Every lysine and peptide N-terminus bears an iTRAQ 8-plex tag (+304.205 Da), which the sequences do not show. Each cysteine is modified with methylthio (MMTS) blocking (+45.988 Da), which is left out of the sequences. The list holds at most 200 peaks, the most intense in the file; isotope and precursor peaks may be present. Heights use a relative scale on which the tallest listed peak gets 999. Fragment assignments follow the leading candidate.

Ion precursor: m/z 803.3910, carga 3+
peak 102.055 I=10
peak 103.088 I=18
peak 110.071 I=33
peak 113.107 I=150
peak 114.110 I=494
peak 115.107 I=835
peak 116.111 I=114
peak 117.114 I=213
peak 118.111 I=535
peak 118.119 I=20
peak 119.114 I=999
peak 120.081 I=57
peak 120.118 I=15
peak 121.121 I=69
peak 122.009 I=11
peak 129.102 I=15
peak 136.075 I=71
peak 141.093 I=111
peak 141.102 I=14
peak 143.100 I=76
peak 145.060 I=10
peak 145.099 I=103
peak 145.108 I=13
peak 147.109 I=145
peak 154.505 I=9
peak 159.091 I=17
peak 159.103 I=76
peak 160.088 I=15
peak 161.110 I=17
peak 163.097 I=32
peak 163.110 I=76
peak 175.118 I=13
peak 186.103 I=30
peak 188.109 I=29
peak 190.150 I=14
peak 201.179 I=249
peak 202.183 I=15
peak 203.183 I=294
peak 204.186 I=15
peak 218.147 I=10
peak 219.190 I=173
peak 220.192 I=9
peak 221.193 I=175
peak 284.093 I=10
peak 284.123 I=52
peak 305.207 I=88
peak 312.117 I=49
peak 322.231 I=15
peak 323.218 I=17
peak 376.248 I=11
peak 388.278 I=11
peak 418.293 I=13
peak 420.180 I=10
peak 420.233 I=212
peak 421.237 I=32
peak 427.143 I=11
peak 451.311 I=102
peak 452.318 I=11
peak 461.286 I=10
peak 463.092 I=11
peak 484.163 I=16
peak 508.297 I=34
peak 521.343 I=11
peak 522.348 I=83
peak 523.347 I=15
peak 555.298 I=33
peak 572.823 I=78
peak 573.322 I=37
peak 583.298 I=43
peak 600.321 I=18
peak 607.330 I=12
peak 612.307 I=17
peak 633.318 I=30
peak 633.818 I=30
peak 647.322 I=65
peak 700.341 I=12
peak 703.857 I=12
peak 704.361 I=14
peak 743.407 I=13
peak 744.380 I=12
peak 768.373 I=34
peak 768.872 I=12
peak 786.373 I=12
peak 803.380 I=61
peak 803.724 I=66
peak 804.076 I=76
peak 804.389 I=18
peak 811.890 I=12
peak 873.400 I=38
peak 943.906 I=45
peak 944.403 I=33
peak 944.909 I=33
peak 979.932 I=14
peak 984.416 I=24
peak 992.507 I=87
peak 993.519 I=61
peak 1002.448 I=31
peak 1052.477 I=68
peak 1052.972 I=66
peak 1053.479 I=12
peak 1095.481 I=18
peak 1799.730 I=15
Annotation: 451.311 y1 +K; 522.348 y2 +A; 786.373 y4 +CD; 873.400 y5 +S; 1002.448 y6 +E; 420.233 b1 +D; 583.298 b2 +Y; 508.297 b3++ +K; 572.823 b4++ +E; 647.322 b5++ +C; 703.857 b6++ +I; 768.373 b7++ +E; 811.890 b8++ +S; 943.906 b10++ +CD; 984.416 y6-H2O; 555.298 a2; 803.380 p+++; 102.055 E immonium; 136.075 Y immonium; 305.207 cleaved tag; 113.107 reporter ion; 114.110 reporter ion; 115.107 reporter ion; 116.111 reporter ion; 117.114 reporter ion; 118.111 reporter ion; 118.119 reporter ion; 119.114 reporter ion; 120.118 reporter ion; 121.121 reporter ion; 421.237 b1 isotope; 452.318 y1 isotope; 523.347 y2 isotope; 573.322 b4++ isotope; 704.361 b6++ isotope; 768.872 b7++ isotope; 944.403 b10++ isotope; 944.909 b10++ 2nd isotope
ID: DYKECIESCDAK
Certainty: high
Formula: C80[13C]21H166N23[15N]3O32S4 | Calculated mass: 2407.1660 Da | Error: -6.1 ppm | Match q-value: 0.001 | Observed mass: 2407.151 Da | Order not fixed by the main ion series: C9-D10

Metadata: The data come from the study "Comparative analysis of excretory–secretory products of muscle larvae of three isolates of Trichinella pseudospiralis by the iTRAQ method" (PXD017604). Species of origin: Trichinella pseudospiralis. Sample details: material: excretory-secretory products of muscle larvae; time: muscle larva stage; isolates mixed: USA, Australia, Russia (2 channels each). Digestion enzyme: trypsin. Instrument for these spectra: Q Exactive.